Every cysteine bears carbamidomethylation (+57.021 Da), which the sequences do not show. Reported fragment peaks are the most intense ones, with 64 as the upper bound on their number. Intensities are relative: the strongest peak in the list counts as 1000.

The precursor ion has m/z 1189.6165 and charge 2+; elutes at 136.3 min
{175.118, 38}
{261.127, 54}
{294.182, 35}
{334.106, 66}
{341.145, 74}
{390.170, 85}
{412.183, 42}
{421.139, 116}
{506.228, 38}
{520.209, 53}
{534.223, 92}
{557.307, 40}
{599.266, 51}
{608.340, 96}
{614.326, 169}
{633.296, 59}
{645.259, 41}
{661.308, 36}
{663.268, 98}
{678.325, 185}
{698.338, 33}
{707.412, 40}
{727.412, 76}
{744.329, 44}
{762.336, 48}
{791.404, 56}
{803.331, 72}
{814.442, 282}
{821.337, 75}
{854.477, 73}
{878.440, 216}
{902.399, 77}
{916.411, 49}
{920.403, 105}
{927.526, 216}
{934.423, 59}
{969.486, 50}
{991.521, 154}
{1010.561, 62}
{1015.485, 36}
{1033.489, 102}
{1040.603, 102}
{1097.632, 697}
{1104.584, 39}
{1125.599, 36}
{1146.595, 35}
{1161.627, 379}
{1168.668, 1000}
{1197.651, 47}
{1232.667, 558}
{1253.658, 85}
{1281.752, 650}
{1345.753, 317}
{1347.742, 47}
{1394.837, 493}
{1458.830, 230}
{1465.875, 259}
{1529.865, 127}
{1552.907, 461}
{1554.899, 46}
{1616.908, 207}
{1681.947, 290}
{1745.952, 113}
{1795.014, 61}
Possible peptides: {"VSGEM(+15.99)LESALIAGLISIGAEVM(+15.99)R": "99%"}
Mods: oxidation on M5 and oxidation on M22 | Chemical formula: C101H176N26O35S2 | Mass error: -2.0 ppm | Matched intensity: 84% | Cleavages seen: 13 of 22 | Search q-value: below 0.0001 | Taxon: Staphylococcus aureus | Observed mass: 2377.218 Da | Order not shown by the fragments: V1-M5, G13-L14, G18-M22
Labelled peaks:
175.118 → y1+
334.106 → int(GEM(+15.99))
390.170 → int(EM(+15.99)L)
421.139 → int(SGEM(+15.99))
520.209 → b5+
557.307 → y5-CH4SO+
614.326 → y6-CH4SO+
633.296 → b6+
678.325 → y6+
698.338 → b7-CH4SO+
727.412 → y7-CH4SO+
744.329 → b7-H2O+
762.336 → b7+
791.404 → y7+
814.442 → y8-CH4SO+
878.440 → y8+
902.399 → b9-H2O+
920.403 → b9+
927.526 → y9-CH4SO+
969.486 → b10-CH4SO+
991.521 → y9+
1015.485 → b10-H2O+
1033.489 → b10+
1097.632 → y11-CH4SO+
1161.627 → y11+
1168.668 → y12-CH4SO+
1232.667 → y12+
1281.752 → y13-CH4SO+
1345.753 → y13+
1394.837 → y14-CH4SO+
1458.830 → y14+
1465.875 → y15-CH4SO+
1529.865 → y15+
1552.907 → y16-CH4SO+
1616.908 → y16+
1681.947 → y17-CH4SO+
1745.952 → y17+
Likely co-fragmented peptide: LPVVNFAAGGVATPQDAALM(+15.99)MELGADGVFVGSGIFK (3+), giving y2+ 294.182, y6+ 608.340, y7+ 707.412, y8+ 854.477, y10+ 1010.561, y11+ 1125.599, y13+ 1253.658

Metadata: Species sampled: Staphylococcus aureus. The proteins underwent trypsin digestion. Instrument used: Orbitrap Fusion Lumos.